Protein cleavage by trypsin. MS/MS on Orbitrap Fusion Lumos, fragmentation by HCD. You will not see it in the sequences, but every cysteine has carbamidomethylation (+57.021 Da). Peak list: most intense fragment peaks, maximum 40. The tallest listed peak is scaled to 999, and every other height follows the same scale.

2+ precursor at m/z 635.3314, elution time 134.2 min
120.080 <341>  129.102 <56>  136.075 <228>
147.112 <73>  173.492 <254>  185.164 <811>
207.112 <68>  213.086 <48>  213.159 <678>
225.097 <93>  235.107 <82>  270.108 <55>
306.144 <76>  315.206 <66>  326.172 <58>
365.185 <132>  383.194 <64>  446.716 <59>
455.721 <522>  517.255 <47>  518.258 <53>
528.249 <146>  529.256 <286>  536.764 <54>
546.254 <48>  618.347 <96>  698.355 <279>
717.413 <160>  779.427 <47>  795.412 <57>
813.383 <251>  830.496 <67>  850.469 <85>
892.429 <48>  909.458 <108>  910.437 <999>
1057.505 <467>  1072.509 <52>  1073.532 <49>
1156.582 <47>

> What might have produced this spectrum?
IVFPDGLYSMK (confidence 99%)

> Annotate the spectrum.
120.08 imm. F | 129.10 y1-H2O | 136.08 imm. Y | 147.11 y1 | 185.16 a2 | 213.09 internal PD | 213.16 b2 | 270.11 internal PDG | 365.19 y3 | 383.19 internal PDGL | 446.72 y8-H2O^2 | 455.72 y8^2 | 528.25 y4 | 529.26 y9^2 | 546.25 internal PDGLY | 698.36 y6 | 813.38 y7 | 892.43 y8-H2O | 910.44 y8 | 1057.51 y9 | 1156.58 y10
Likely co-fragmented peptide: RAFYSLGNYLVASEIAK (3+, m/z 634.68): 618.35 y6 | 717.41 y7 | 795.41 b7 | 830.50 y8 | 909.46 b8